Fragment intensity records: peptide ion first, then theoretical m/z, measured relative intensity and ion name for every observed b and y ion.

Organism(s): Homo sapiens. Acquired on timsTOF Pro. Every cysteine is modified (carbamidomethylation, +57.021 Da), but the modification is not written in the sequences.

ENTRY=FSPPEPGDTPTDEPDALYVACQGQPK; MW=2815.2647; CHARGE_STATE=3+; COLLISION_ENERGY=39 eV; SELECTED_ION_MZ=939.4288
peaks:
m/z 244.166 | intensity 94.3 | id y2
m/z 359.171 | intensity 62.1 | id y6 2+
m/z 372.224 | intensity 44.4 | id y3
m/z 429.246 | intensity 66.9 | id y4
m/z 557.304 | intensity 59.7 | id y5
m/z 558.256 | intensity 38.7 | id b5
m/z 712.330 | intensity 93.6 | id b7
m/z 717.335 | intensity 53.2 | id y6
m/z 723.856 | intensity 74.2 | id y13 2+
m/z 788.372 | intensity 62.1 | id y7
m/z 788.377 | intensity 81.4 | id y14 2+
m/z 827.357 | intensity 79.1 | id b8
m/z 887.440 | intensity 54.8 | id y8
m/z 928.405 | intensity 46.8 | id b9
m/z 944.941 | intensity 49.2 | id y17 2+
m/z 995.465 | intensity 78.2 | id y18 2+
m/z 1050.504 | intensity 80.7 | id y9
m/z 1130.015 | intensity 100.0 | id y21 2+
m/z 1163.588 | intensity 49.2 | id y10
m/z 1234.625 | intensity 14.5 | id y11
m/z 1241.532 | intensity 35.5 | id b12
m/z 1370.575 | intensity 62.9 | id b13

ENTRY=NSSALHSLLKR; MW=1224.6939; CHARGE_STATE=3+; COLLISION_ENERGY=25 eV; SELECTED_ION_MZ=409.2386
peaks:
m/z 349.167 | intensity 85.1 | id b7 2+
m/z 377.240 | intensity 86.8 | id y6 2+
m/z 416.298 | intensity 37.2 | id y3
m/z 433.782 | intensity 78.5 | id y7 2+
m/z 473.235 | intensity 75.2 | id b5
m/z 512.817 | intensity 100.0 | id y9 2+
m/z 529.382 | intensity 41.3 | id y4
m/z 616.414 | intensity 28.9 | id y5
m/z 753.473 | intensity 37.2 | id y6
m/z 866.557 | intensity 97.5 | id y7

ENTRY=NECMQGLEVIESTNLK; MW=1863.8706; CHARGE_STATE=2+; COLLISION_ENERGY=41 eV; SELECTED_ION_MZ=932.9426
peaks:
m/z 244.093 | intensity 100.0 | id b2
m/z 374.240 | intensity 22.9 | id y3
m/z 404.123 | intensity 81.5 | id b3
m/z 475.287 | intensity 63.1 | id y4
m/z 535.164 | intensity 65.4 | id b4
m/z 562.320 | intensity 64.3 | id y5
m/z 663.223 | intensity 55.3 | id b5
m/z 691.362 | intensity 55.9 | id y6
m/z 720.244 | intensity 47.5 | id b6
m/z 804.446 | intensity 48.6 | id y7
m/z 833.328 | intensity 11.7 | id b7
m/z 903.515 | intensity 29.1 | id y8
m/z 962.371 | intensity 30.2 | id b8
m/z 1032.557 | intensity 21.8 | id y9
m/z 1061.439 | intensity 36.9 | id b9
m/z 1145.641 | intensity 10.6 | id y10
m/z 1174.523 | intensity 32.4 | id b10
m/z 1202.663 | intensity 31.8 | id y11
m/z 1330.721 | intensity 32.4 | id y12

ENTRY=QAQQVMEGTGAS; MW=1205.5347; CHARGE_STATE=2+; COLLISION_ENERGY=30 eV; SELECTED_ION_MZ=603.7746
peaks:
m/z 234.108 | intensity 65.1 | id y3
m/z 328.162 | intensity 100.0 | id b3
m/z 335.156 | intensity 70.9 | id y4
m/z 392.178 | intensity 77.9 | id y5
m/z 456.220 | intensity 90.7 | id b4
m/z 521.220 | intensity 96.5 | id y6
m/z 555.289 | intensity 97.7 | id b5
m/z 652.261 | intensity 100.0 | id y7
m/z 686.329 | intensity 25.6 | id b6
m/z 751.329 | intensity 39.5 | id y8
m/z 815.372 | intensity 65.1 | id b7
m/z 872.393 | intensity 48.8 | id b8
m/z 973.441 | intensity 53.5 | id b9
m/z 1030.462 | intensity 60.4 | id b10

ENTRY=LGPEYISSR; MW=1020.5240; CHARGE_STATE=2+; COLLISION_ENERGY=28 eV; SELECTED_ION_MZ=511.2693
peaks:
m/z 262.151 | intensity 22.4 | id y2
m/z 268.166 | intensity 42.0 | id b3
m/z 349.183 | intensity 65.6 | id y3
m/z 397.208 | intensity 36.8 | id b4
m/z 462.267 | intensity 91.6 | id y4
m/z 560.271 | intensity 16.0 | id b5
m/z 625.330 | intensity 100.0 | id y5
m/z 673.356 | intensity 3.6 | id b6
m/z 754.373 | intensity 62.4 | id y6
m/z 851.426 | intensity 34.4 | id y7
m/z 908.447 | intensity 42.4 | id y8

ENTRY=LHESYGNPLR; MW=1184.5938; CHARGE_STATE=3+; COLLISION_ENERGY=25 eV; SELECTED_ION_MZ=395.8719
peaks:
m/z 234.116 | intensity 35.6 | id b4 2+
m/z 251.150 | intensity 79.6 | id b2
m/z 380.193 | intensity 67.2 | id b3
m/z 385.256 | intensity 100.0 | id y3
m/z 467.225 | intensity 25.4 | id b4
m/z 468.233 | intensity 59.9 | id y8 2+
m/z 499.299 | intensity 50.3 | id y4
m/z 556.320 | intensity 42.9 | id y5
m/z 630.288 | intensity 23.7 | id b5
m/z 687.310 | intensity 23.2 | id b6

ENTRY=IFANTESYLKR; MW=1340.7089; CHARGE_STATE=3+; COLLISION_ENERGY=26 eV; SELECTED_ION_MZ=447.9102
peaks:
m/z 541.285 | intensity 100.0 | id y9 2+
m/z 579.361 | intensity 64.0 | id y4
m/z 614.820 | intensity 65.0 | id y10 2+
m/z 666.393 | intensity 58.0 | id y5
m/z 795.436 | intensity 31.0 | id y6
m/z 896.484 | intensity 55.0 | id y7

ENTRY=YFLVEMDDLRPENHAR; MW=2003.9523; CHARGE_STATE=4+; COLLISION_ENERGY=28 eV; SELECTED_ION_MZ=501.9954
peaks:
m/z 311.139 | intensity 57.8 | id b2
m/z 362.180 | intensity 74.1 | id y6 2+
m/z 383.215 | intensity 6.7 | id y3
m/z 496.773 | intensity 70.4 | id y8 2+
m/z 497.258 | intensity 100.0 | id y4
m/z 554.286 | intensity 87.4 | id y9 2+
m/z 611.800 | intensity 76.3 | id y10 2+
m/z 626.300 | intensity 33.3 | id y5
m/z 677.320 | intensity 65.9 | id y11 2+
m/z 723.353 | intensity 54.1 | id y6
m/z 741.841 | intensity 88.1 | id y12 2+
m/z 783.375 | intensity 43.0 | id b6
m/z 791.376 | intensity 74.1 | id y13 2+
m/z 1107.565 | intensity 51.9 | id y9

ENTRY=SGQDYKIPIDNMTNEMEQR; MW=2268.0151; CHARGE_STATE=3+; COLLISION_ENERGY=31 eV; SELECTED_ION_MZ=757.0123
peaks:
m/z 303.178 | intensity 65.7 | id y2
m/z 432.220 | intensity 47.8 | id y3
m/z 551.210 | intensity 62.7 | id b5
m/z 563.261 | intensity 46.3 | id y4
m/z 576.742 | intensity 63.4 | id y9 2+
m/z 616.301 | intensity 53.7 | id b11 2+
m/z 679.305 | intensity 38.8 | id b6
m/z 681.822 | intensity 39.6 | id b12 2+
m/z 692.303 | intensity 76.1 | id y5
m/z 732.345 | intensity 100.0 | id b13 2+
m/z 739.324 | intensity 76.1 | id y12 2+
m/z 792.389 | intensity 65.7 | id b7
m/z 806.346 | intensity 23.1 | id y6
m/z 859.914 | intensity 46.3 | id y14 2+
m/z 889.441 | intensity 47.0 | id b8
m/z 907.394 | intensity 64.9 | id y7
m/z 919.408 | intensity 81.3 | id b16 2+
m/z 1002.525 | intensity 66.4 | id b9
m/z 1038.434 | intensity 66.4 | id y8
m/z 1117.552 | intensity 29.1 | id b10
m/z 1152.477 | intensity 35.8 | id y9
m/z 1231.595 | intensity 28.4 | id b11

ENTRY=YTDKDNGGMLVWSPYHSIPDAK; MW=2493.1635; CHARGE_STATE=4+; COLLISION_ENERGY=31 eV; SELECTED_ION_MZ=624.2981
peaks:
m/z 430.230 | intensity 21.9 | id y4
m/z 514.264 | intensity 58.6 | id y9 2+
m/z 557.780 | intensity 100.0 | id y10 2+
m/z 630.346 | intensity 30.5 | id y6
m/z 650.820 | intensity 53.3 | id y11 2+
m/z 737.310 | intensity 15.7 | id b6
m/z 767.405 | intensity 35.2 | id y7
m/z 851.353 | intensity 18.6 | id b8
m/z 879.438 | intensity 5.2 | id y16 2+
m/z 982.393 | intensity 31.0 | id b9
m/z 1027.521 | intensity 15.7 | id y9
m/z 1095.478 | intensity 20.9 | id b10

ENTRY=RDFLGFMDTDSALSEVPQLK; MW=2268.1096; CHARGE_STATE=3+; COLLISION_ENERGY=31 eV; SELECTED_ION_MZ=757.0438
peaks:
m/z 485.308 | intensity 64.8 | id y4
m/z 584.377 | intensity 40.6 | id y5
m/z 713.419 | intensity 96.7 | id y6
m/z 736.378 | intensity 58.3 | id b6
m/z 800.451 | intensity 59.3 | id y7
m/z 867.418 | intensity 79.1 | id b7
m/z 925.964 | intensity 62.6 | id y17 2+
m/z 982.445 | intensity 100.0 | id b8

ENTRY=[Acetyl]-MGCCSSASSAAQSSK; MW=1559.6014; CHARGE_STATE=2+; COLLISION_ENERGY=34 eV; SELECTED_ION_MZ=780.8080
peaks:
m/z 591.310 | intensity 56.6 | id y6
m/z 678.342 | intensity 79.5 | id y7
m/z 765.374 | intensity 100.0 | id y8
m/z 883.274 | intensity 48.2 | id b8
m/z 1041.343 | intensity 68.7 | id b10